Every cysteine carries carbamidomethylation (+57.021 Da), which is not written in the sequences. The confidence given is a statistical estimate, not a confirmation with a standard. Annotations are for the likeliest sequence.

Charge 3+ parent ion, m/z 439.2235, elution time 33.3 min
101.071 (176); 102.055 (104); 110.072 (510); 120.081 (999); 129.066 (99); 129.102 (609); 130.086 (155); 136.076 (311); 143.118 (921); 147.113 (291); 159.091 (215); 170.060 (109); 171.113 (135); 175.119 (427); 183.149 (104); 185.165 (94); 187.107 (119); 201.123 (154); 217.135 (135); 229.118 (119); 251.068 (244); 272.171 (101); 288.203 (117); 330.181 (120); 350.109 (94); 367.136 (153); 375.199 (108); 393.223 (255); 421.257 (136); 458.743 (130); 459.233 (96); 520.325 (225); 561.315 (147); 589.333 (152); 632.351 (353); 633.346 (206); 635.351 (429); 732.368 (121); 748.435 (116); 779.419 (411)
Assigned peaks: immonium H (110.072), immonium F (120.081), a2 (143.118), immonium W (159.091), b2 (171.113), y1 (175.119), int. ID-CO (201.123), int. ID (229.118), y2 (288.203), int. DNH (367.136), y7++ (458.743), y4 (561.315), y5 (632.351), y6 (779.419)
Match: GIDNHFAAW(+15.99)LR
Assignment confidence: more likely than not, 75%
Next best: none found
Observed mass: 1314.649 Da

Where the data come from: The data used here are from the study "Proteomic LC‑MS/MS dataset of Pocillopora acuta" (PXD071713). The sample originates from Pocillopora acuta. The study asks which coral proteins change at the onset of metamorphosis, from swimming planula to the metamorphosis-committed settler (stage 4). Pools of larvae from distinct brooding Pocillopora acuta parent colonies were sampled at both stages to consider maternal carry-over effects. The sample: material: whole larvae (pool of 10); time: stage 4 settler. Digestion of the proteins employed trypsin. The peptide ions were fragmented by HCD; the mass spectrometer was Q Exactive HF.